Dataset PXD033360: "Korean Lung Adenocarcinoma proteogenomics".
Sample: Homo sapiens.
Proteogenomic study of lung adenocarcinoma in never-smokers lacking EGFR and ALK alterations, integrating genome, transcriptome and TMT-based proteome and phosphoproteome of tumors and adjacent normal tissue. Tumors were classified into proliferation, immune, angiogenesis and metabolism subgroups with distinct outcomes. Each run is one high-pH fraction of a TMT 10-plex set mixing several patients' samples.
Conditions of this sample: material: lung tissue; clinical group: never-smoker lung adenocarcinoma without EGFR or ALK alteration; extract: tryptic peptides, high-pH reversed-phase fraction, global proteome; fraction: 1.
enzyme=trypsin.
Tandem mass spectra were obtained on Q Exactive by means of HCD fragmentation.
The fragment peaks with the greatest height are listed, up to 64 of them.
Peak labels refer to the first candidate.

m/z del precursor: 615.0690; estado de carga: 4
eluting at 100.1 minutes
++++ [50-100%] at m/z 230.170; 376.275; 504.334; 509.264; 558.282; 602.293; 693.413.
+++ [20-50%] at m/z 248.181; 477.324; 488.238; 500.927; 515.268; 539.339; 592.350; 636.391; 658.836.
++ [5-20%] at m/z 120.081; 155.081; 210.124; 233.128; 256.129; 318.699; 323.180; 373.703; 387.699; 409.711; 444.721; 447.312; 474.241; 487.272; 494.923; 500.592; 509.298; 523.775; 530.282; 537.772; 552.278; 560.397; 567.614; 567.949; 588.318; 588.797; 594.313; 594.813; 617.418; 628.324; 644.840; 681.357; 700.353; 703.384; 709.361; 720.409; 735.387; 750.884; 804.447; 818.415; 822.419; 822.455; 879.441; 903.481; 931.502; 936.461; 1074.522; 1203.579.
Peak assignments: 376.28 [y1]; 539.34 [y2]; 636.39 [y3]; 318.70 [y3^2]; 693.41 [y4]; 822.46 [y5]; 323.18 [b4^2]; 387.70 [b5^2]; 444.72 [b6^2]; 488.24 [b7^2]; 537.77 [b8^2]; 1203.58 [b9]; 602.29 [b9^2]; 658.84 [b10^2]; 709.36 [b11^2]; 804.45 [y5-H2O]; 628.32 [b4-NH3]; 700.35 [b11-H2O^2]; 155.08 [internal GP]; 230.17 [intact tag]
Candidate sequences:
1. [TMT6plex]-SGRDENSVELTM[Oxidation]AEGPYK[TMT6plex]: 0.90
Theoretical neutral mass: 2456.2259 Da
Precursor mass error: +8.5 ppm
Matched intensity: 46%
Species: Homo sapiens
Observed mass: 2456.247 Da
Order taken from the database: S1-D4, M12-A13